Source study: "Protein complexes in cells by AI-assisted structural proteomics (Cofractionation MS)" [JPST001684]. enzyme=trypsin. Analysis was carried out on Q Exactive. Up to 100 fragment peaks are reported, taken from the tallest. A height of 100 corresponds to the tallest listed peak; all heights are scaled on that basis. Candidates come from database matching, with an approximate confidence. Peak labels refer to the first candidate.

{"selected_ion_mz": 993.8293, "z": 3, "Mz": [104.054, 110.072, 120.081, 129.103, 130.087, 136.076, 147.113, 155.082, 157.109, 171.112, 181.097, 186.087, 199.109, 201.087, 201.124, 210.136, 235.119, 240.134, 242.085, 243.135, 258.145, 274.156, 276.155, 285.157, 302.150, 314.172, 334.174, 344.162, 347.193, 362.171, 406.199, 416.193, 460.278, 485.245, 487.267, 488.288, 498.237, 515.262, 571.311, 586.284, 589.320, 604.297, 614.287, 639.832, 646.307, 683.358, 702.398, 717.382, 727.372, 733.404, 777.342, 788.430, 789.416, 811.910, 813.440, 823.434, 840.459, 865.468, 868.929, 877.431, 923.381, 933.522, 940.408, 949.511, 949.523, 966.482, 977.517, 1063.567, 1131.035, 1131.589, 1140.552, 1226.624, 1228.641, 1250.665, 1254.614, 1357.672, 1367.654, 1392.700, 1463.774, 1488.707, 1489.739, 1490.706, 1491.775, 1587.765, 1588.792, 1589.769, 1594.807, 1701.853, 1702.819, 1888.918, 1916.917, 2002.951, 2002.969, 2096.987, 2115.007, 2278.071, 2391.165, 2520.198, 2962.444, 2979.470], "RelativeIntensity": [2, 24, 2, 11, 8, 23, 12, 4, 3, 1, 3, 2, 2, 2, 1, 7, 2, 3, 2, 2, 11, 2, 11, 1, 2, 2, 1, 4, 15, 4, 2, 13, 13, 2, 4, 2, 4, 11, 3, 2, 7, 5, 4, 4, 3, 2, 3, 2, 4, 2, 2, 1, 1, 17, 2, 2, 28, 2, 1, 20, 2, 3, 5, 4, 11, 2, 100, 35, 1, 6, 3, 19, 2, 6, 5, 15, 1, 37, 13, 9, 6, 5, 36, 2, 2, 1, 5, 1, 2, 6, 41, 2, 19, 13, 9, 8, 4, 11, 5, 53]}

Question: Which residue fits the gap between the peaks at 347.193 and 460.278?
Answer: The observed gap, 113.085, agrees with the residue mass of leucine or isoleucine (L/I), 113.084.

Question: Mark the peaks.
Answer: b8 977.52, parent 2979.47, b16 1916.92, b12 1392.70, b13 1491.78, y9 1063.57, b7 840.46, immonium H 110.07, immonium Y 136.08, b15(2+) 877.43, y10 1226.62, y17 2002.97, b14(2+) 811.91, y11 1357.67, y3 347.19, internal PGFN 416.19, y4 460.28, a13 1463.77, b18-18 2096.99, y1 147.11, y2 276.16, y1-18 129.10, y2-18 258.15, internal PGFNV 515.26, a8 949.52, b21 2520.20, y12 1488.71, b18 2115.01, b19 2278.07, y1-17 130.09, y5 589.32, a16 1888.92, b10 1131.59, internal PTYIE 604.30, b5 614.29, b6 727.37, internal YPT-18 344.16, b11(2+) 639.83, b20 2391.17, internal YPT 362.17, internal PG 155.08, y6 702.40, internal PT-18 181.10, y5-18 571.31, internal PTYIEL 717.38, immonium F 120.08, internal HP 235.12, internal EL 243.14, internal PGF 302.15, y13 1587.77, y7 865.47, immonium M 104.05, internal AE 201.09, internal PT 199.11, internal ELA 314.17, internal YIE 406.20, b7-17 823.43, b4 485.25, internal PT-28 171.11, b19-17(2+) 1131.04

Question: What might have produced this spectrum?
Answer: RQAEELIHPGFNVMMYPTYIELAEK
Chance of being right: 99%

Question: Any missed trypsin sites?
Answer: 1, on the C-terminal side of R1.